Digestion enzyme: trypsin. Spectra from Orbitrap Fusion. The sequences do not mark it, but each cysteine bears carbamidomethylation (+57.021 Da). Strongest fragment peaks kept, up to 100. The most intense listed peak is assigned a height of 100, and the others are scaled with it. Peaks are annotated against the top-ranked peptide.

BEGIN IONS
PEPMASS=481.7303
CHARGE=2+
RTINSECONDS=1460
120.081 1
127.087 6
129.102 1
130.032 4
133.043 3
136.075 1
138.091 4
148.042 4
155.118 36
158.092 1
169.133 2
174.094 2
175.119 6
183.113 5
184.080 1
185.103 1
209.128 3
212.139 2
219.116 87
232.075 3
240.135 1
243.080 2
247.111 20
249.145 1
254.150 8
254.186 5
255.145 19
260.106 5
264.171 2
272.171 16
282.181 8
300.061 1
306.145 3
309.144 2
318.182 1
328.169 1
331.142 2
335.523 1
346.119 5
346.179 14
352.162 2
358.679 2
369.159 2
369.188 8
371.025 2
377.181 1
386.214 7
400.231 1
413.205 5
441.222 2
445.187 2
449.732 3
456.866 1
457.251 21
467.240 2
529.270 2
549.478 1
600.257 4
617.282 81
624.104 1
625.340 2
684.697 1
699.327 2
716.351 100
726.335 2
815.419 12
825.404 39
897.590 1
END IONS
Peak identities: 133.04 imm C(cam), 158.09 y1-NH3, 175.12 y1, 183.11 b2-CH4SO, 219.12 a2, 232.08 int. CA, 247.11 b2, 255.15 y2-NH3, 260.11 int. VC, 272.17 y2, 282.18 b3-CH4SO, 309.14 y5 2+, 318.18 a3, 328.17 b3-H2O, 331.14 int. VCA, 346.12 int. CAN, 346.18 b3, 358.68 y6 2+, 369.19 y3-NH3, 386.21 y3, 445.19 int. VCAN, 449.73 parent-CH4SO 2+, 457.25 y4, 600.26 y5-NH3, 617.28 y5, 699.33 y6-NH3, 716.35 y6, 815.42 y7
Candidates:
  M[Oxidation]VVCANPR (99%)
Mods: oxidation on M1
Calculated monoisotopic mass: 961.4474 Da
Matched intensity: 74%
Bond coverage: 7 of 7
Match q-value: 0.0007